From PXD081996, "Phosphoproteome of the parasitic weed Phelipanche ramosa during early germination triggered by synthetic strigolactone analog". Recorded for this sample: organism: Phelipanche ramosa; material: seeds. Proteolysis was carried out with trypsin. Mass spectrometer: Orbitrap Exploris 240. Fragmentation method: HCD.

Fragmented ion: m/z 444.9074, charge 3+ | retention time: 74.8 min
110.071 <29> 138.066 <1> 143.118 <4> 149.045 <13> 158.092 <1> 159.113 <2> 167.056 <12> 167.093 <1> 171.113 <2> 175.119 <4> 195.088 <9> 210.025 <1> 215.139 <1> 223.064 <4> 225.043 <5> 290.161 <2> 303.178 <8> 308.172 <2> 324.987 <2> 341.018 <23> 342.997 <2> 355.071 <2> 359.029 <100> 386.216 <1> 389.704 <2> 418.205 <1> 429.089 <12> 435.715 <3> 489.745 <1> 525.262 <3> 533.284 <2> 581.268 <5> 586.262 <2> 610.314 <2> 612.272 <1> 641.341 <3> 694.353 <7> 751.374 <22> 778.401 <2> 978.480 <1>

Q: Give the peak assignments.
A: 175.119: y1, 641.341: y5, 778.401: y6, 389.704: y6++, 978.480: y8, 489.745: y8++, 525.262: y9++, 610.314: y11++, 171.113: b2, 158.092: y1-NH3, 143.118: a2, 110.071: H immonium

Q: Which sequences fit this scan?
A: LGLAAEHGYFVR (98%)

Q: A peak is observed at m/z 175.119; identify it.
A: You are looking at y1 at m/z 175.119, which corresponds to the last residue (R), charge 1+.

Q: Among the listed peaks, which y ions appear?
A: y1, y5, y6, y8, y9 and y11.